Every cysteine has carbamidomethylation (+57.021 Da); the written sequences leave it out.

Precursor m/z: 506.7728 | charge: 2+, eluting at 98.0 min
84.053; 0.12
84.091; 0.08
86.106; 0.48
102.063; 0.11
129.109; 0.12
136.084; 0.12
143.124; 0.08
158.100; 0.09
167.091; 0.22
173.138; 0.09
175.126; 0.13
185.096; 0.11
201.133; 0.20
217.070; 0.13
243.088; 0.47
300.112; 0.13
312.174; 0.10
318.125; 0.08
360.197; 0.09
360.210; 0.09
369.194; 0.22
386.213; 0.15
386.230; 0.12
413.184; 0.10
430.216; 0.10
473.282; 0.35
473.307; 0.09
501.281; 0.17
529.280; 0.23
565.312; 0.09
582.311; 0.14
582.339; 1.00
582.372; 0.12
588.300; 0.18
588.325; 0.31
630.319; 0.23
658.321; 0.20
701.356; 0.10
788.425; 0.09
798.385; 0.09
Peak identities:
386.213	y4
582.339	y6
369.194	y4-NH3
565.312	y6-NH3
413.184	b4-H2O
Ranking: {"EMGIPVGPGR": 0.60}

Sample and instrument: The sample: organism: Helicobacter pylori. Enzyme used for proteolysis: trypsin.